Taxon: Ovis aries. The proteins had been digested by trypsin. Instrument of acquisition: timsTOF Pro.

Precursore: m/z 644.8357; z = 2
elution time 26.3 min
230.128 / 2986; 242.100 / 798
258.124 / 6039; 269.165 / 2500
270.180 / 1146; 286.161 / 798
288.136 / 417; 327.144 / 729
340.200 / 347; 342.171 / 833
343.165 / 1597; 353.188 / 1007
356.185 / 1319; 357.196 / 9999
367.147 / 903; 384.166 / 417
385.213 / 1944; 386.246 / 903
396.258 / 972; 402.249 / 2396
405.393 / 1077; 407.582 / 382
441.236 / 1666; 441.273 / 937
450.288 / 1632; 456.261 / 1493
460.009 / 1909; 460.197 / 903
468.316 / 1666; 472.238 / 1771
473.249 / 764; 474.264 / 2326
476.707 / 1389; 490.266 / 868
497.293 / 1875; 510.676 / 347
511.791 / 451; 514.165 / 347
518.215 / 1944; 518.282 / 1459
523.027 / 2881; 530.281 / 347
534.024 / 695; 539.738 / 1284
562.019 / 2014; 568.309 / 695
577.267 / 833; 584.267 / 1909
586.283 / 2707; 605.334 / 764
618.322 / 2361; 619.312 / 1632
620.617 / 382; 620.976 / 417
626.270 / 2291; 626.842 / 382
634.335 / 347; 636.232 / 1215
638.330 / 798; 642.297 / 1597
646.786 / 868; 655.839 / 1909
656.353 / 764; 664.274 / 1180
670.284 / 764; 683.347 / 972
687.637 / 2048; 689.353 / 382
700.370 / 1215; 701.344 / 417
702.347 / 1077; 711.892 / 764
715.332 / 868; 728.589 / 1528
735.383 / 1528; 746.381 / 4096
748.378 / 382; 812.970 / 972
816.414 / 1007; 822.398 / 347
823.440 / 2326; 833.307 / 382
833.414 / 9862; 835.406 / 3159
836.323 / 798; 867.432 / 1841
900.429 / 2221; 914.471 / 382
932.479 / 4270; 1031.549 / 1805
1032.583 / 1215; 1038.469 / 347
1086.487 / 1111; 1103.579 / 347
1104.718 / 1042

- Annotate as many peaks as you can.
    402.249 y4
  618.322 y6
  689.353 y7
  746.381 y8
  833.414 y9
  932.479 y10
  1031.549 y11
  258.124 b2
  357.196 b3
  456.261 b4
  914.471 y10-H2O
  230.128 a2
  270.180 internal-AVV
  343.165 internal-DGIG

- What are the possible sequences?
  1) WAVVSGATDGIGR (confidence 99%)

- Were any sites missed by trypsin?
  Missed cleavages: none.